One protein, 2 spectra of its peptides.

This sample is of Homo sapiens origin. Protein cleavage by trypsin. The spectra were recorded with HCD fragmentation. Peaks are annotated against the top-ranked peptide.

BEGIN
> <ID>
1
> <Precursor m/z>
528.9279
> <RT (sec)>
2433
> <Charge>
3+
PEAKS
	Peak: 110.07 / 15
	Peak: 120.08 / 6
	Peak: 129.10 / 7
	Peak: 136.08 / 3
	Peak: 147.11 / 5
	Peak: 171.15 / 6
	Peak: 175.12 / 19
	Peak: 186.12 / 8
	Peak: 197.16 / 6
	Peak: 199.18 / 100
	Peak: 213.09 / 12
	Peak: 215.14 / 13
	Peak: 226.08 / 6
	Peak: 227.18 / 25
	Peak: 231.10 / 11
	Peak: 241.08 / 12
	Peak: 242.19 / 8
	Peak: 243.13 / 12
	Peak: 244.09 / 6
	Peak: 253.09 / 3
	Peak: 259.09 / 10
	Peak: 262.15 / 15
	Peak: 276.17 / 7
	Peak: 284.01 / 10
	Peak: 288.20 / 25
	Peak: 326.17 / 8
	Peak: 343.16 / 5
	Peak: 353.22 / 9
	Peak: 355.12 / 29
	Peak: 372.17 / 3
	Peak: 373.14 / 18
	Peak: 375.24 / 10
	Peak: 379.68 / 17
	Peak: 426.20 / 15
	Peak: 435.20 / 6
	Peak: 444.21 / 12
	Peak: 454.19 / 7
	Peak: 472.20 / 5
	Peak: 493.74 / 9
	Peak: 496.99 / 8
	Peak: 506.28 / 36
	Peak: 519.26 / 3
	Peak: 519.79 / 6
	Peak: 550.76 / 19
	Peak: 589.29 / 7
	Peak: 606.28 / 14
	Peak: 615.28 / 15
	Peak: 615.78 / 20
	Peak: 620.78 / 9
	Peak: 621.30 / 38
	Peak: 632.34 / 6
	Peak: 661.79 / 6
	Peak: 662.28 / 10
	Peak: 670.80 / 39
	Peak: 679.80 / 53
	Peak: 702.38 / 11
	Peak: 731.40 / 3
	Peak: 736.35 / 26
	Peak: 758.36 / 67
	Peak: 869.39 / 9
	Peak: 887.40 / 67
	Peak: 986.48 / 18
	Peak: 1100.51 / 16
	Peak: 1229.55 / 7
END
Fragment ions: 175.12 y1, 262.15 y2, 375.24 y3, 506.28 y4, 621.30 y5, 758.36 y6, 379.68 y6 2+, 887.40 y7, 444.21 y7 2+, 986.48 y8, 493.74 y8 2+, 1100.51 y9, 550.76 y9 2+, 1229.55 y10, 615.28 y10 2+, 679.80 y11 2+, 736.35 y12 2+, 227.18 b2, 869.39 y7-H2O, 435.20 y7-H2O 2+, 606.28 y10-H2O 2+, 670.80 y11-H2O 2+, 199.18 a2, 215.14 int(LE-CO), 226.08 int(EN-H2O), 231.10 int(EE-CO), 241.08 int(EE-H2O), 243.13 int(LE), 244.09 int(EN), 253.09 int(HN(deam)), 259.09 int(EE), 343.16 int(ENV), 355.12 int(EEN-H2O), 372.17 int(LEE), 373.14 int(EEN), 472.20 int(EENV), 110.07 immonium H, 615.78 y10 2+ M+1
Match: LLEENVEHN(deam)MISR
Assignment confidence: 99%
Competing matches: none close

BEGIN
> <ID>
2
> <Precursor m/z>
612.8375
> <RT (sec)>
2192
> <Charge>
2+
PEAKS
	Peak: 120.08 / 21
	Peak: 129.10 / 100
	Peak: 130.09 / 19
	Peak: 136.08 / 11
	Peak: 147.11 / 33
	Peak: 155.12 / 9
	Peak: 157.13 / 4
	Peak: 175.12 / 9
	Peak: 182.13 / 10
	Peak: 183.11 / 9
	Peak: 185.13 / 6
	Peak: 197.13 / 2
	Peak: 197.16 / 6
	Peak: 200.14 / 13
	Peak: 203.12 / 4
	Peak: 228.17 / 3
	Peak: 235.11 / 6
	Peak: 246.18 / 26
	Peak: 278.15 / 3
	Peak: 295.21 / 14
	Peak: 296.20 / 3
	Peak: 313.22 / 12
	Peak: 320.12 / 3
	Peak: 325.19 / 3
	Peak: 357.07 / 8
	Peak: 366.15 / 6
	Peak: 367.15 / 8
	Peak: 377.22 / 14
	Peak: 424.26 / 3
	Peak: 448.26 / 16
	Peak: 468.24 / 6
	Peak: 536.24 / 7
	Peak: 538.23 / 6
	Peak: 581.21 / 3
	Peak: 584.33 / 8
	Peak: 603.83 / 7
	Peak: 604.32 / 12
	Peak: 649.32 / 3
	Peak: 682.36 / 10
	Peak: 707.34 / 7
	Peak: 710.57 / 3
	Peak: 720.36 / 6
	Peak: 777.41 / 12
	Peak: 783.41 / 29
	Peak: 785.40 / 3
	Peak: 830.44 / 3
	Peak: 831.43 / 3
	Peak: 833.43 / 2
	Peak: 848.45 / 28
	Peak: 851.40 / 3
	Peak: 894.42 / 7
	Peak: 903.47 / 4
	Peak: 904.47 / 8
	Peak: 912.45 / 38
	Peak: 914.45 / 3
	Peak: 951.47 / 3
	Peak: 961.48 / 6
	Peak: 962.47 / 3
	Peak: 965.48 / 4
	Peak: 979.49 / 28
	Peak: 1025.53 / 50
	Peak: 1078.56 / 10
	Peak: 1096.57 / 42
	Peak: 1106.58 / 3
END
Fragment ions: 147.11 y1, 246.18 y2, 377.22 y3, 448.26 y4, 682.36 y6, 783.41 y7, 912.45 y8, 1025.53 y9, 1096.57 y10, 200.14 b2, 313.22 b3, 777.41 b7, 848.45 b8, 979.49 b9, 1078.56 b10, 129.10 y1-H2O, 130.09 y1-NH3, 228.17 y2-H2O, 182.13 b2-H2O, 183.11 b2-NH3, 295.21 b3-H2O, 296.20 b3-NH3, 424.26 b4-H2O, 830.44 b8-H2O, 831.43 b8-NH3, 961.48 b9-H2O, 962.47 b9-NH3, 603.83 prec-H2O 2+, 604.32 prec-NH3 2+, 157.13 int(AI-CO), 185.13 int(AI), 235.11 int(AY), 366.15 int(YAM), 136.08 immonium Y
Match: KAIETAYAMVK
Assignment confidence: 99%
Competing matches: none close

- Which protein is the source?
  Probable helicase senataxin (SETX, Q7Z333).